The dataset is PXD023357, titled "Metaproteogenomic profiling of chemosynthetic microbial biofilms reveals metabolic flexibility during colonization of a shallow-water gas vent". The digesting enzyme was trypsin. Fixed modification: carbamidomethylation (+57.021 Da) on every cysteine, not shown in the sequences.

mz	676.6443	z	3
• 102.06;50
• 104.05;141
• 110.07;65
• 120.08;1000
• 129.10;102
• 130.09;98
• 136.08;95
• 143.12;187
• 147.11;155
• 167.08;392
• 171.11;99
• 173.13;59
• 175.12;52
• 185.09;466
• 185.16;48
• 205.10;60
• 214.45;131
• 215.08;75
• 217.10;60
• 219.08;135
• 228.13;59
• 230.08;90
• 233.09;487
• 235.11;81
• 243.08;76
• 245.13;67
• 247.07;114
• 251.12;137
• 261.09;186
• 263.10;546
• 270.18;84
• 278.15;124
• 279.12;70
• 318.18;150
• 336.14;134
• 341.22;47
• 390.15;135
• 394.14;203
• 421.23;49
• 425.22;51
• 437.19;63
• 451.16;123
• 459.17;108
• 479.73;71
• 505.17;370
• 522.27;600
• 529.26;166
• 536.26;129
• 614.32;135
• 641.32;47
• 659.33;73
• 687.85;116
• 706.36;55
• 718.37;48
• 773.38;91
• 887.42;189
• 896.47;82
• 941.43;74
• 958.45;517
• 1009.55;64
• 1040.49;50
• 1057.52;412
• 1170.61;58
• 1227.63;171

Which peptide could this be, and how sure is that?
EMFDMFGIVANNHPFMK - confident, 99%

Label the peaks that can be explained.
147.11 y1
278.15 y2
425.22 y3
522.27 y4
659.33 y5
773.38 y6
887.42 y7
958.45 y8
479.73 y8(2+)
1057.52 y9
529.26 y9(2+)
1170.61 y10
1227.63 y11
614.32 y11(2+)
687.85 y12(2+)
261.09 b2
129.10 y1-18
130.09 y1-17
1040.49 y9-17
243.08 b2-18
390.15 b3-18
505.17 b4-18
102.06 a1
233.09 a2
143.12 GI-28 internal
171.11 GI internal
205.10 FG internal
219.08 DM-28 internal
235.11 FD-28 internal
245.13 PF internal
247.07 DM internal
251.12 MF-28 internal
263.10 FD internal
270.18 GIV internal
279.12 MF internal
318.18 FGI internal
336.14 MFG internal
341.22 GIVA internal
394.14 MFD internal
437.19 ANNH internal
451.16 DMFG internal
104.05 immonium M
110.07 immonium H
120.08 immonium F

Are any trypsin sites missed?
Missed sites: 0.